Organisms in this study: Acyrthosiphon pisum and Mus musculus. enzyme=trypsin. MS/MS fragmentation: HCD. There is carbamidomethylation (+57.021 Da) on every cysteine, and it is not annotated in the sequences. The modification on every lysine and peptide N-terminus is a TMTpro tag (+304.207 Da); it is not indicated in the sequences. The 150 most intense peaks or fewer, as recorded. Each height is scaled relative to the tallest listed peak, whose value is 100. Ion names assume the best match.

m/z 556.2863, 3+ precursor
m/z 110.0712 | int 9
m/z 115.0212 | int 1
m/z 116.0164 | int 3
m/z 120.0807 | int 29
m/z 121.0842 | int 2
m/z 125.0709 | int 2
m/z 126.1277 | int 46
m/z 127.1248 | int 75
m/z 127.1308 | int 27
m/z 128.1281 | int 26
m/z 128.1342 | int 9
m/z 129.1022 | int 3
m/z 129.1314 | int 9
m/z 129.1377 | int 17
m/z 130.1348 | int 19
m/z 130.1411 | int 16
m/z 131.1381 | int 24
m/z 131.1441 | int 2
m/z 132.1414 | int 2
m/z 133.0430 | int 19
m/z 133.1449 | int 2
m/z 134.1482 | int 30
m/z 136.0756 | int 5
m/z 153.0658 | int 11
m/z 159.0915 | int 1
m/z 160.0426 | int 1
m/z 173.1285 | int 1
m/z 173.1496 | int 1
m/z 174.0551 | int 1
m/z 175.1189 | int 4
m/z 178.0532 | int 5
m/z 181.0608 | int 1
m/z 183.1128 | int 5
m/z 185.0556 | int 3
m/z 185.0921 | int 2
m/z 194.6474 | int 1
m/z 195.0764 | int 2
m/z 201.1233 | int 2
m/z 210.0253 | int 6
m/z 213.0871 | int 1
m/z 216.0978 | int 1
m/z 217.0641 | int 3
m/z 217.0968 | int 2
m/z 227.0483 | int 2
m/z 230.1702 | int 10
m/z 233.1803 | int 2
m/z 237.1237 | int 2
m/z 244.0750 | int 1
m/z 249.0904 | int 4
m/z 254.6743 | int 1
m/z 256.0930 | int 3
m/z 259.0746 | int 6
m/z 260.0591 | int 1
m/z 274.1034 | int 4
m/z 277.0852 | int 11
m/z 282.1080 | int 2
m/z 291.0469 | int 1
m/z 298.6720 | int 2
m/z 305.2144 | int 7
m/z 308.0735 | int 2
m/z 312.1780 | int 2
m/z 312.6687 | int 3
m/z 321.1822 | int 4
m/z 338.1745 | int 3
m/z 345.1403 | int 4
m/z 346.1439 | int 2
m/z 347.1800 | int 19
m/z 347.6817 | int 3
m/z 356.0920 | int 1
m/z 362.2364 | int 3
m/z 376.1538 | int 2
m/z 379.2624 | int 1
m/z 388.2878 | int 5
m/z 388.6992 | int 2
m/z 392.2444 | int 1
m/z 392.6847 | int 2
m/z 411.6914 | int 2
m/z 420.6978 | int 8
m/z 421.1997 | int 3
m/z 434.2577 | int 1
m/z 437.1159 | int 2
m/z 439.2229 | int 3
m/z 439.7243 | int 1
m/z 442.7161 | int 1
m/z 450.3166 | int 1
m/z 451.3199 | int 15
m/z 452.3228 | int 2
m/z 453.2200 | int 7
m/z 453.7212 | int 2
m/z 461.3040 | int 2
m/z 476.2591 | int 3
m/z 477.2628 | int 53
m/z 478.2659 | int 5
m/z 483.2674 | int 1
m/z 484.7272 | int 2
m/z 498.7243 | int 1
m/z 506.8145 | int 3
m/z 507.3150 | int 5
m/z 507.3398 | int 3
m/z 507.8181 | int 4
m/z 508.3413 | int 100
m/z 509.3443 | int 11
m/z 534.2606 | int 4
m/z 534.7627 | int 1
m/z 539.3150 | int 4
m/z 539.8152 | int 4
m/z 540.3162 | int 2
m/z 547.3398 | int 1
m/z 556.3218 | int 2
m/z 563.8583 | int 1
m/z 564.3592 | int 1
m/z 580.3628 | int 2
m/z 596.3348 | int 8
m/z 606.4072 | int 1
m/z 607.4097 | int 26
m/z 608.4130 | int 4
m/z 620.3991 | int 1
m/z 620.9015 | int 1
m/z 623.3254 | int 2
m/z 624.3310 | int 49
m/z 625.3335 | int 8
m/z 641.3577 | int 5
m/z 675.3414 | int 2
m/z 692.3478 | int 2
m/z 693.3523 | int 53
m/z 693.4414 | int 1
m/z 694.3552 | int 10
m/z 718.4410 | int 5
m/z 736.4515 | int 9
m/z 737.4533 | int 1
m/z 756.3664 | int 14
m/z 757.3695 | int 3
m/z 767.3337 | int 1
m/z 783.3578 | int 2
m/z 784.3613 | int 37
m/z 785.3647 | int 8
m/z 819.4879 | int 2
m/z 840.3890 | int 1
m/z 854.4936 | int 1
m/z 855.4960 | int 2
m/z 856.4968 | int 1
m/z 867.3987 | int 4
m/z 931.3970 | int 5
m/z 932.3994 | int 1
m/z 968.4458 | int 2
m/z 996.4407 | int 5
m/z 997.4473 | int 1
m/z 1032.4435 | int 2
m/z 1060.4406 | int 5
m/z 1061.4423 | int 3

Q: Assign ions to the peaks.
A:
- immonium F, 120.0807
- immonium F M+1, 121.0842
- reporter ion, 126.1277
- reporter ion, 127.1248
- reporter ion, 127.1308
- reporter ion, 128.1281
- reporter ion, 128.1342
- reporter ion, 129.1314
- reporter ion, 129.1377
- reporter ion, 130.1348
- reporter ion, 130.1411
- reporter ion, 131.1381
- reporter ion, 131.1441
- reporter ion, 132.1414
- immonium C(cam), 133.0430
- reporter ion, 133.1449
- reporter ion, 134.1482
- internal-M[Oxidation]E-CO, 249.0904
- y2++, 254.6743
- internal-M[Oxidation]E-H2O, 259.0746
- internal-M[Oxidation]E, 277.0852
- intact tag, 305.2144
- internal-CM[Oxidation], 308.0735
- b1+, 362.2364
- internal-M[Oxidation]EV, 376.1538
- internal-CM[Oxidation]E, 437.1159
- y1+, 451.3199
- y1+ M+1, 452.3228
- b2+, 477.2628
- b2+ M+1, 478.2659
- y2+, 508.3413
- y2+ M+1, 509.3443
- a3+, 596.3348
- y3+, 607.4097
- y3+ M+1, 608.4130
- b3+, 624.3310
- b3+ M+1, 625.3335
- y4-H2O+, 718.4410
- y4+, 736.4515
- y4+ M+1, 737.4533
- a4+, 756.3664
- a4+ M+1, 757.3695
- b4+, 784.3613
- b4+ M+1, 785.3647
- y5-CH4SO+, 819.4879
- b5-CH4SO+, 867.3987
- b5+, 931.3970
- b5+ M+1, 932.3994
- b6-CH4SO+, 996.4407
- b6-CH4SO+ M+1, 997.4473
- a6+, 1032.4435
- b6+, 1060.4406
- b6+ M+1, 1061.4423

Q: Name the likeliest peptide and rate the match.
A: GDFCM[Oxidation]EVGK (secure)

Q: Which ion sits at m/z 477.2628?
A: m/z 477.2628 represents b2+, namely the first 2 residues (GD), charge 1+.